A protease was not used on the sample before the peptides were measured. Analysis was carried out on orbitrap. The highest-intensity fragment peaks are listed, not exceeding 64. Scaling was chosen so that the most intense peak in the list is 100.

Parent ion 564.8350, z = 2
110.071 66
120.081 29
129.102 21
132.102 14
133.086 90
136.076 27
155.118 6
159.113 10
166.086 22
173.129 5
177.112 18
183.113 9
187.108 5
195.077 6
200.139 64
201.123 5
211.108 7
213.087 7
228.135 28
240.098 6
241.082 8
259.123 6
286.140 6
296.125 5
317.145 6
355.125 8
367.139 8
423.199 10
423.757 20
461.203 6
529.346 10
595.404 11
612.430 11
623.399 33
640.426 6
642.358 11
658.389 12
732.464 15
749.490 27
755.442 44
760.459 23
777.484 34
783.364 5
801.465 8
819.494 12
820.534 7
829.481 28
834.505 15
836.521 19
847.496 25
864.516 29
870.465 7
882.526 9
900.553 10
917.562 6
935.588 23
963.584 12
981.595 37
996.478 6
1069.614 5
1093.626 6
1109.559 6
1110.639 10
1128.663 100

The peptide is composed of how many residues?
It has 9 residues.

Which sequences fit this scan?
{"RRLTLHSVF": 0.98}

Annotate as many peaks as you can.
166.09 (y1 +F), 640.43 (b5), 777.48 (b6 +H), 864.52 (b7 +S), 963.58 (b8 +V), 623.40 (b5-NH3), 760.46 (b6-NH3), 847.50 (b7-NH3), 423.76 (b7-H2O 2+), 612.43 (a5), 749.49 (a6), 836.52 (a7), 935.59 (a8), 1128.66 (precursor), 110.07 (immonium H), 120.08 (immonium F)
Looks chimeric with: QEDPEQLRL, charge 2, m/z 564.29; its peaks: 132.10 (y1), 529.35 (y4), 658.39 (y5), 755.44 (y6), 870.47 (y7), 996.48 (b8)